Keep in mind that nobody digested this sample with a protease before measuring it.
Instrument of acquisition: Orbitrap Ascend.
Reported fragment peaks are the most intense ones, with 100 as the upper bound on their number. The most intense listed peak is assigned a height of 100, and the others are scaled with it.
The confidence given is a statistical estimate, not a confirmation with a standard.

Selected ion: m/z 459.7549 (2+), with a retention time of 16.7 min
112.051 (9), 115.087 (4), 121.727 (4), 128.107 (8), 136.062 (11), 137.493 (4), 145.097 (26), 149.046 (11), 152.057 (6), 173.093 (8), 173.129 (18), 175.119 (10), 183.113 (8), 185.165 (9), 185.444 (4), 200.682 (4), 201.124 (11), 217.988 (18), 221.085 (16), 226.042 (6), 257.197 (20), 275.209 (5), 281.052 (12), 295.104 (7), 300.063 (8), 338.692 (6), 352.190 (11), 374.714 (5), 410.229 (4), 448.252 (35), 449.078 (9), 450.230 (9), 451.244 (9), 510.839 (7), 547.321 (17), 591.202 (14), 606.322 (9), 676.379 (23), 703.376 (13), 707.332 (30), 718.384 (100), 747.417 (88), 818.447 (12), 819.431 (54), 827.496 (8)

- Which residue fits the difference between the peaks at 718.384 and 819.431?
  gap=101.047; residue=threonine (T); residue mass=101.048

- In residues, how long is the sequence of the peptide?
  9 amino acid residues.

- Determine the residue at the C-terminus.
  Arginine (R).

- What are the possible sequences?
  VTGNVTATR (confidence 0.99)

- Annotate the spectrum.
  a2	173.129
y1	175.119
b2-H2O	183.113
b2	201.124
y4	448.252
parent-NH3++	451.244
y5	547.321
y7	718.384
y8	819.431

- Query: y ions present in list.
  y1, y4, y5, y7 and y8.

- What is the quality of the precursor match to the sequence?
  Theoretical m/z 459.7538; mass error +2.4 ppm.

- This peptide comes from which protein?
  Protein FAM3B (FAM3B, P58499), residues 117 to 125.